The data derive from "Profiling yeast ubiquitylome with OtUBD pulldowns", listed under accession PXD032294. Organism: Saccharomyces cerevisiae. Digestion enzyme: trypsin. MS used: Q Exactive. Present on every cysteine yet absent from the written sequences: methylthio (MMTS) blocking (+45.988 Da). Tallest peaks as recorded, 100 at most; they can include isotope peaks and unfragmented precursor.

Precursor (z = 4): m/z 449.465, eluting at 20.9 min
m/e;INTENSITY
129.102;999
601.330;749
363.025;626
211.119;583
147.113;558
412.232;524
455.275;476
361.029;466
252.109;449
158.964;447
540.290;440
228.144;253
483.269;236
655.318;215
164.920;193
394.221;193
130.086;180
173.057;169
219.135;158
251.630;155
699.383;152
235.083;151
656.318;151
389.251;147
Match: ARPSAGDEDSAHPDKNK
Conf.: 99%
Matched intensity: 68%; Backbone bonds with an ion: 8 of 16; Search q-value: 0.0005; Residues whose order the peaks leave open: A1-R2, P3-S4, E8-H12, P13-D14, K15-N16
Ion assignments: 129.102 (y1-H2O), 130.086 (y1-NH3), 147.113 (y1), 173.057 (internal GD), 211.119 (b2-NH3), 228.144 (b2), 389.251 (y3), 394.221 (b4-H2O), 412.232 (b4), 455.275 (a5), 483.269 (b5), 540.290 (b6), 601.330 (y5), 655.318 (b7), 656.318 (b7 isotope)